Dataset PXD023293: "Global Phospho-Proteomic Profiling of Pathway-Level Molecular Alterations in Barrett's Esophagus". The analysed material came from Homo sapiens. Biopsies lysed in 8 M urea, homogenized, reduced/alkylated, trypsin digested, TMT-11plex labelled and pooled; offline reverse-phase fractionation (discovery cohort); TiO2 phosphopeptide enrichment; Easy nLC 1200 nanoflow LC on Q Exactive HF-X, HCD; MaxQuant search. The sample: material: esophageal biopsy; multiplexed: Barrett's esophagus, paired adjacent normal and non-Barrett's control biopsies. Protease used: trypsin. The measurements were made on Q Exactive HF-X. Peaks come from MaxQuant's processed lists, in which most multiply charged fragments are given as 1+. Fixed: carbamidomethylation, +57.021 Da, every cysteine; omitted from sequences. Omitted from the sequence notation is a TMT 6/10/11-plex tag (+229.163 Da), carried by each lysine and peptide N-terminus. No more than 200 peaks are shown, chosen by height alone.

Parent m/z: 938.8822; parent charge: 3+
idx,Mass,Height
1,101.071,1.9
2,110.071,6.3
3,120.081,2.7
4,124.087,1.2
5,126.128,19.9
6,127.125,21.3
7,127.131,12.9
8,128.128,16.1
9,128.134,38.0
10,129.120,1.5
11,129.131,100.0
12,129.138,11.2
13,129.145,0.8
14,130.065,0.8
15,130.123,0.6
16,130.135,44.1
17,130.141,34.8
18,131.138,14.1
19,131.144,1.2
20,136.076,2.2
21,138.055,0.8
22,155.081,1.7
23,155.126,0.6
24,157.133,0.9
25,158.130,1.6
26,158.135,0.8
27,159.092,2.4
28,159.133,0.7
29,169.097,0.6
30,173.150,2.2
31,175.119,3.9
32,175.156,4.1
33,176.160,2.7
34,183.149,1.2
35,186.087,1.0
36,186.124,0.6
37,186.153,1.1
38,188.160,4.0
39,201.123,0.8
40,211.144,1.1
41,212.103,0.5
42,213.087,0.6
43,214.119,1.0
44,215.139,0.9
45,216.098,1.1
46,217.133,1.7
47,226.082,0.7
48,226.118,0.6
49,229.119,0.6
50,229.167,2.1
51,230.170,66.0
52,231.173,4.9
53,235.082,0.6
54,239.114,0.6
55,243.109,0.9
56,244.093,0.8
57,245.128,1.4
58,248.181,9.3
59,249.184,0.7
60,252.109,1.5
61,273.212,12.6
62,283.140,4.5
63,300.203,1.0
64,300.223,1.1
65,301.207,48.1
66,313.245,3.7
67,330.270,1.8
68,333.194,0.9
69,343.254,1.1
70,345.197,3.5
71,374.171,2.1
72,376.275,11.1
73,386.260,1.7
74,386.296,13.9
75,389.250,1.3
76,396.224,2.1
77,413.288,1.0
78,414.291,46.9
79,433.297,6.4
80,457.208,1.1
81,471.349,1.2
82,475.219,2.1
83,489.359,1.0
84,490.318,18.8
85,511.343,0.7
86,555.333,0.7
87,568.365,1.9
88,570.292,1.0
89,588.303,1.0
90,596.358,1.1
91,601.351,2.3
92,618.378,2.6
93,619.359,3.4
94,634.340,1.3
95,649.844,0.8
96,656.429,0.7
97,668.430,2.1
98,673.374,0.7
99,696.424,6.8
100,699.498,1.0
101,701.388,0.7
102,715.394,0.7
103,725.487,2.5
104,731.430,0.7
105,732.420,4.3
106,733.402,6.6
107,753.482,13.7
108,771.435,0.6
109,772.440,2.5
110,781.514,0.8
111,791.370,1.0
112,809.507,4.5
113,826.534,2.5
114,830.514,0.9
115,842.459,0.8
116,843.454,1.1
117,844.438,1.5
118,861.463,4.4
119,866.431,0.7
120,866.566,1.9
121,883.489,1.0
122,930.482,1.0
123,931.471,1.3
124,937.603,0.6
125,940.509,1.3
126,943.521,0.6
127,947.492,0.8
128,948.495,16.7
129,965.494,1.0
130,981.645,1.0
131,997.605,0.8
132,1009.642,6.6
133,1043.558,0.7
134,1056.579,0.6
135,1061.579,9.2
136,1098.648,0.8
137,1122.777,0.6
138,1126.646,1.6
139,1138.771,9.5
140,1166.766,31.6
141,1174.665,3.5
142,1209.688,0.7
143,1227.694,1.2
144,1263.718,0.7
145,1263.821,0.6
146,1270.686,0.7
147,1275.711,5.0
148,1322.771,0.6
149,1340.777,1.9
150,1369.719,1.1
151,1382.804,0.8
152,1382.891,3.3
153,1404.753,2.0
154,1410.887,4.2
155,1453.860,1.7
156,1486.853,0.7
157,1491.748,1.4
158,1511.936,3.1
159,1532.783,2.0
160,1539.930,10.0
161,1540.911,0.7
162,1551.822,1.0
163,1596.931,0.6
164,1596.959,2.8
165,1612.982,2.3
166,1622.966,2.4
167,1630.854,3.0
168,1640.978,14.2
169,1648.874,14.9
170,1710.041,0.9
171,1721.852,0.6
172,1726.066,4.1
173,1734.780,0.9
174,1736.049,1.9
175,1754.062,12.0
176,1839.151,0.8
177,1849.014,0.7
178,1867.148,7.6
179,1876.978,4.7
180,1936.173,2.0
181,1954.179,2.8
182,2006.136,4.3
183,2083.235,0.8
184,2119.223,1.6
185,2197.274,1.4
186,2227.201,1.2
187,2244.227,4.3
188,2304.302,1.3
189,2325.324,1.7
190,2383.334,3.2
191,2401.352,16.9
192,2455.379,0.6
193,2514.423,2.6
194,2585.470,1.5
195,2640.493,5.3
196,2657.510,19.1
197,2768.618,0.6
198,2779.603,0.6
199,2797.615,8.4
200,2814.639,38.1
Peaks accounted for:
m/z 101.071: immonium Q
m/z 120.081: immonium F
m/z 126.128: reporter ion
m/z 127.125: reporter ion
m/z 127.131: reporter ion
m/z 128.128: reporter ion
m/z 128.134: reporter ion
m/z 129.131: reporter ion
m/z 129.138: reporter ion
m/z 129.145: reporter ion
m/z 130.135: reporter ion
m/z 130.141: reporter ion
m/z 131.138: reporter ion
m/z 131.144: reporter ion
m/z 155.081: internal PG
m/z 183.149: internal LP-CO
m/z 186.087: internal GQ
m/z 201.123: internal LS
m/z 211.144: internal LP
m/z 215.139: internal TL
m/z 216.098: internal SQ
m/z 217.133: internal PF-CO
m/z 230.170: cleaved tag
m/z 231.173: cleaved tag iso1
m/z 243.109: internal QGG
m/z 244.093: internal QN[+0.9840]
m/z 245.128: internal PF
m/z 273.212: a1+
m/z 283.140: internal PGQ
m/z 301.207: b1+
m/z 374.171: internal PFE
m/z 376.275: y1+
m/z 386.296: a2+
m/z 396.224: internal LPGQ
m/z 414.291: b2+
m/z 433.297: y2+
m/z 471.349: internal LK
m/z 475.219: internal PFET
m/z 490.318: y3+
m/z 511.343: b3+
m/z 568.365: b4+
m/z 588.303: internal PFETL
m/z 601.351: y4-NH3+
m/z 618.378: y4+
m/z 656.429: internal GQLK
m/z 668.430: a5+
m/z 696.424: b5+
m/z 701.388: internal PFETLL
m/z 731.430: internal KPFE
m/z 733.402: y5+
m/z 753.482: internal PGQLK
m/z 781.514: a6+
m/z 809.507: b6+
m/z 844.438: y6-NH3+
m/z 861.463: y6+
m/z 930.482: y7-H2O+
m/z 931.471: y7-NH3+
m/z 948.495: y7+
m/z 1061.579: y8+
m/z 1138.771: a7+
m/z 1166.766: b7+
m/z 1174.665: y9+
m/z 1263.821: b8+
m/z 1275.711: y10+
m/z 1382.891: a9+
m/z 1404.753: y11+
m/z 1410.887: b9+
m/z 1511.936: a10+
m/z 1539.930: b10+
m/z 1551.822: y12+
m/z 1612.982: a11+
m/z 1622.966: b11-H2O+
m/z 1630.854: y13-H2O+
m/z 1640.978: b11+
m/z 1648.874: y13+
m/z 1726.066: a12+
m/z 1736.049: b12-H2O+
m/z 1754.062: b12+
m/z 1839.151: a13+
m/z 1867.148: b13+
m/z 1936.173: b14-H2O+
m/z 1954.179: b14+
m/z 2006.136: y14+
m/z 2119.223: y15+
m/z 2197.274: b16+
m/z 2304.302: y17+
m/z 2325.324: b17+
m/z 2383.334: y18-H2O+
m/z 2401.352: y18+
m/z 2514.423: y19+
m/z 2814.639: precursor+
Candidate: ALPGQLKPFETLLSQN[+0.9840]QGGK, 0.85; ALPGQLKPFETLLSQNQ[+0.9840]GGK, 0.10
These differ only in where the modification sits.
Chemical formula: C119[13C]12H215N28[15N]3O36 | Error: -0.4 ppm | Bond coverage: 19 of 19 | Source protein: Glutathione S-transferase P (GSTP1, P09211) | Protein's organism: Homo sapiens | Observed mass: 2813.625 Da | Order not fixed by the main ion series: none